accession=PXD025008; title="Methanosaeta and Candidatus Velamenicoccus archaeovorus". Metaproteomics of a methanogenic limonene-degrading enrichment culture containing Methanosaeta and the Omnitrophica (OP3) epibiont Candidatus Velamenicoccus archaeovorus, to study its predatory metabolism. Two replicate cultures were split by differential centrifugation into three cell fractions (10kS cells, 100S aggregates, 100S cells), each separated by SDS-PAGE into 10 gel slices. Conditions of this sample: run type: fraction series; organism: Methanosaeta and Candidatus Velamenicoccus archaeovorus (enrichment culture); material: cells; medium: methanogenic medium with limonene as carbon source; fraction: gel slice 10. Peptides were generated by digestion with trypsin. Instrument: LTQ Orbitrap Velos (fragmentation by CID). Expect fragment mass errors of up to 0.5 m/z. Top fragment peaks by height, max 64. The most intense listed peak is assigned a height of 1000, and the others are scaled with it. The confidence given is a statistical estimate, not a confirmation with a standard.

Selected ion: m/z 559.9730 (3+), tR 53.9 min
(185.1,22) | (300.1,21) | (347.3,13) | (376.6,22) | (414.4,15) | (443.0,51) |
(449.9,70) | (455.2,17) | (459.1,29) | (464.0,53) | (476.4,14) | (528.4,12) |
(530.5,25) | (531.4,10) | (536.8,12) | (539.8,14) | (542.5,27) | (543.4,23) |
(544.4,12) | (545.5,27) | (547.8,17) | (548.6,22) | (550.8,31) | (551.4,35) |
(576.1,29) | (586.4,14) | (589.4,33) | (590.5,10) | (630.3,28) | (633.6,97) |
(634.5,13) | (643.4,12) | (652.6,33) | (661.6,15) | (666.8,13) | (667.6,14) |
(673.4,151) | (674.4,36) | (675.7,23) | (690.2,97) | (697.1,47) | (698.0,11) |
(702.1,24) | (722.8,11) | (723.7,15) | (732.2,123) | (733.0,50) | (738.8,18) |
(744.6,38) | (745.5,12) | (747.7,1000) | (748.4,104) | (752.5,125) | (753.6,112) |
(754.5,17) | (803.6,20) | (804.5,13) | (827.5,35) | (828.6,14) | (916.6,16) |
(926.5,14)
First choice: AIDIDGNKVYLELSK
Chance of being right: 99%
Modified residues: none
Theoretical neutral mass: 1676.8985 Da
Precursor mass error: -0.8 ppm
Matched intensity: 52%
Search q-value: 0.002
Measured neutral mass: 1676.897 Da
Termini: one end was not made by the enzyme
Residues the ladder does not order: A1-I2, G6-K8, L11-K15
Fragment assignments: 185.1 b2; 300.1 b3; 464.0 b9(2+); 545.5 b10(2+); 576.1 y10(2+); 589.4 y5; 590.5 y5 isotope; 633.6 y11(2+); 690.2 y12(2+); 747.7 y13(2+); 752.5 y6; 827.5 b8; 828.6 b8 isotope